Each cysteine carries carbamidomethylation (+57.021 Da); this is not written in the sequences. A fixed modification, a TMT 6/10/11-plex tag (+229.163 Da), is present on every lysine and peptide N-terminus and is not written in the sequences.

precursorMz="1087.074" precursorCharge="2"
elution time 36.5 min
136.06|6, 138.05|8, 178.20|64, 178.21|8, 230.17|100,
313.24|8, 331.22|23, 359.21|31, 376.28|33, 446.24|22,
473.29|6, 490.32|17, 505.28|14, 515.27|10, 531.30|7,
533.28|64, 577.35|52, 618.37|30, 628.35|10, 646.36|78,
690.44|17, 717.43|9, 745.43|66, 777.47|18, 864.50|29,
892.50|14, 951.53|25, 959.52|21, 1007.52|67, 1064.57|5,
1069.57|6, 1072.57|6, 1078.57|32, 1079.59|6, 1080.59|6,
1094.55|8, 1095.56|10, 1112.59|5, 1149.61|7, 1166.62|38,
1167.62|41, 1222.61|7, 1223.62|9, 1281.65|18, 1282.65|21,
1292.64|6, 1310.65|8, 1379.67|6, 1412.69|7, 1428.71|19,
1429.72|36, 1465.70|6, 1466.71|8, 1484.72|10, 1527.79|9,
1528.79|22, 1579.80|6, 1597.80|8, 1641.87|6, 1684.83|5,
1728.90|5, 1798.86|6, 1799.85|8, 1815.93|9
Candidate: ESSLVFDSQSSSISNK
Confidence in the match: confident, 99%
Formula: C87[13C]8H155N21[15N]2O34; Monoisotopic mass: 2172.1316 Da; Matched intensity: 77%; Bond coverage: 15 of 15; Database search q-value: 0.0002; Source protein: Aminopeptidase N (Anpep, P97449); Measured neutral mass: 2172.133 Da; Residues the ladder does not order: none
Explained peaks: 376.28 y1 +K | 490.32 y2 +N | 577.35 y3 +S | 690.44 y4 +I | 777.47 y5 +S | 864.50 y6 +S | 951.53 y7 +S | 1079.59 y8 +Q | 1166.62 y9 +S | 1281.65 y10 +D | 1428.71 y11 +F | 1527.79 y12 +V | 359.21 b1 +E | 446.24 b2 +S | 533.28 b3 +S | 646.36 b4 +L | 745.43 b5 +V | 892.50 b6 +F | 1007.52 b7 +D | 1094.55 b8 +S | 1222.61 b9 +Q | 473.29 y2-NH3 | 531.30 y8-H2O 2+ | 515.27 b3-H2O | 628.35 b4-H2O | 1465.70 b12-H2O | 331.22 a1 | 505.28 a3 | 618.37 a4 | 717.43 a5 | 1078.57 p-NH3 2+ | 230.17 tag ion | 1080.59 y8 isotope | 1095.56 b8 isotope | 1167.62 y9 isotope | 1223.62 b9 isotope | 1282.65 y10 isotope | 1466.71 b12-H2O isotope

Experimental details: Source species: Mus musculus. Recorded for this sample: run type: fraction series; material: liver; genotype: Hlcs floxed; time: 24 h fasted; tmt mix: eGFP-injected control and iCre-injected Hlcs liver knockout; fraction: 1. Cleavage enzyme: trypsin. Instrument: Orbitrap Fusion Lumos, HCD.